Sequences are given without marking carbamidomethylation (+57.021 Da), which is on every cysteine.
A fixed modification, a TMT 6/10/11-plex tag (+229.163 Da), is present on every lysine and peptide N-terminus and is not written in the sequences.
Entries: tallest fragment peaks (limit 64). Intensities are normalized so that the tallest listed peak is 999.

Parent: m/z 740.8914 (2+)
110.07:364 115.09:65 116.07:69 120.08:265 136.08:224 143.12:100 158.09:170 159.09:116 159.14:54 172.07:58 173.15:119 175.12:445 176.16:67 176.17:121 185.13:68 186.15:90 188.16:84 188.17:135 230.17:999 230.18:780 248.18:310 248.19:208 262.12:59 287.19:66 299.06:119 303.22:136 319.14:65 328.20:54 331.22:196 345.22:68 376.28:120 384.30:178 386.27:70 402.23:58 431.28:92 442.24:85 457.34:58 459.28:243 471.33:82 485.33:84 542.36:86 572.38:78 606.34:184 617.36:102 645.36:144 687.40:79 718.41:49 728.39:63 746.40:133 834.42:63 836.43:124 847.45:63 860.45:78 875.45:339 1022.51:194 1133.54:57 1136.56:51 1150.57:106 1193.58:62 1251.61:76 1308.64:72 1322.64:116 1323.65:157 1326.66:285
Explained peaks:
y1+ +R 175.12
y3+ +GI 345.22
y5+ +FN 606.34
y7+ +TE 836.43
y9+ +QW 1150.57
b1+ +T 331.22
b2+ +Q 459.28
b3+ +W 645.36
b4+ +T 746.40
b5+ +E 875.45
b6+ +F 1022.51
b7+ +N 1136.56
b8+ +G 1193.58
y1-NH3+ 158.09
y3-NH3+ 328.20
y4-NH3+ 442.24
y9-NH3+ 1133.54
b4-H2O+ 728.39
a1+ 303.22
a2+ 431.28
a3+ 617.36
a4+ 718.41
a5+ 847.45
internal FNG 319.14
imm. F 120.08
imm. W 159.09
cleaved tag 230.17
Candidate peptides:
1. TQWTEFNGIR - 0.99
PTMs: only the fixed ones
Calculated monoisotopic mass: 1479.7673 Da
Precursor mass error: +0.6 ppm
Intensity explained: 48%
Protein match: Inactive ubiquitin thioesterase OTULINL (OTULINL, Q9NUU6)
Position in protein: 208-217
Protein's organism: Homo sapiens
Measured neutral mass: 1479.768 Da

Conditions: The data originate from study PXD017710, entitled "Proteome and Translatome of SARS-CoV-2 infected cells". Sampled organism(s): Homo sapiens. The sample: run type: fraction series; material: cells; fraction: 6. Digestion of the proteins employed trypsin. Which instrument and fragmentation? Q Exactive HF and HCD.